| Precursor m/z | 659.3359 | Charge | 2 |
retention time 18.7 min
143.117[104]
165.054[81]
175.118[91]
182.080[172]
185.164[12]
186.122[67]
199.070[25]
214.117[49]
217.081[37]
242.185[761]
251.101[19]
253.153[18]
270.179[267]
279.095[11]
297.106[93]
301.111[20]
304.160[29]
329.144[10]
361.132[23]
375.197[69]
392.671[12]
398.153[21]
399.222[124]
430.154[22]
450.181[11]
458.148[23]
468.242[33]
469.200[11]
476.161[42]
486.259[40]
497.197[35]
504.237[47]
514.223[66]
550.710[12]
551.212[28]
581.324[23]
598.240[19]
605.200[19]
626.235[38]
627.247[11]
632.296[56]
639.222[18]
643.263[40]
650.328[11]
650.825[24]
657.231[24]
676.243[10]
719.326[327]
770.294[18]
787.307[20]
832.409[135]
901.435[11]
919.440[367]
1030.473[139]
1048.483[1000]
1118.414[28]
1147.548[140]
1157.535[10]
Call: (+42.01)-KVESLSQEAER (very likely); alternatively K(+42.01)VESLSQEAER (long shot)
Monoisotopic mass: 1316.6572 Da; Precursor mass error: +0.0 ppm; Intensity explained: 77%; Protein: Charged multivesicular body protein 7 (CHMP7, Q8WUX9)
Annotated peaks (top candidate):
m/z 1048.483: y9
m/z 242.185: a2
m/z 919.440: y8
m/z 719.326: y6
m/z 270.179: b2
m/z 1147.548: y10
m/z 1030.473: y9-18
m/z 832.409: y7
m/z 399.222: b3
m/z 143.117: a1
m/z 175.118: y1
m/z 375.197: y3
m/z 632.296: y5
m/z 504.237: y4
m/z 217.081: internal ES
m/z 468.242: b4-18
m/z 304.160: y2
m/z 199.070: internal ES-18
m/z 581.324: b5-18
m/z 253.153: b2-17
m/z 650.328: precursor-18^2
m/z 901.435: y8-18
m/z 329.144: internal QEA

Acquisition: Sample: Homo sapiens. Recorded for this sample: run type: fraction series; strain: Jurkat; material: cell lysate; extract: ubiquitinated peptides (COFRADIC enrichment); method: Q Exactive. The protease here was trypsin. Peptides were fragmented with HCD.